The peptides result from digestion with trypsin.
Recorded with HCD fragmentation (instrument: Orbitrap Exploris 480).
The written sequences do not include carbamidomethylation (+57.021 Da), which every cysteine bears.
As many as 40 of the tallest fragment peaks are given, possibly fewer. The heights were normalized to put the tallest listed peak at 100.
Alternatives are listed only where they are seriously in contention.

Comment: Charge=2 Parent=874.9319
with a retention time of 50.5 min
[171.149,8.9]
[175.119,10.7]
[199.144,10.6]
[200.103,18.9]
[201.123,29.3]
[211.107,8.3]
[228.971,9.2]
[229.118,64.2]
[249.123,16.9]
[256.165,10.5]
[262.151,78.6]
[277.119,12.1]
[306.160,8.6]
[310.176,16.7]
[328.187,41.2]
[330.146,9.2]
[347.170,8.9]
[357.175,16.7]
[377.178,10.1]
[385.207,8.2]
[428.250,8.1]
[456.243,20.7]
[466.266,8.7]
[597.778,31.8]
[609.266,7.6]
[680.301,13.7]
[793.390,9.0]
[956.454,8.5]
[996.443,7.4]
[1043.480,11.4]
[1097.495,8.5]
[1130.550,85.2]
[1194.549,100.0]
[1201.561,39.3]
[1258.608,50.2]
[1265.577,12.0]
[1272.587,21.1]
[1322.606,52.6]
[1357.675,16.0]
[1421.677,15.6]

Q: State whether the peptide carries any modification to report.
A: Yes, it is modified: oxidation on M11.

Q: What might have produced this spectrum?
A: {"EVVVGAPTTLM[+15.9949]EAEMR": "95%"}

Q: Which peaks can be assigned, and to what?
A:
| m/z | ion |
|---|---|
| 171.149 | int VV-CO |
| 175.119 | y1+ |
| 199.144 | int VV |
| 201.123 | a2+ |
| 211.107 | b2-H2O+ |
| 229.118 | b2+ |
| 256.165 | int VVG |
| 306.160 | y2+ |
| 310.176 | b3-H2O+ |
| 328.187 | b3+ |
| 466.266 | b5-H2O+ |
| 597.778 | y10++ |
| 996.443 | y8+ |
| 1097.495 | y9+ |
| 1130.550 | y10-CH4SO+ |
| 1194.549 | y10+ |
| 1258.608 | y12-CH4SO+ |
| 1265.577 | y11+ |
| 1322.606 | y12+ |
| 1357.675 | y13-CH4SO+ |
| 1421.677 | y13+ |

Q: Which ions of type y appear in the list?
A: y1, y2, y8, y9, y10, y11, y12 and y13.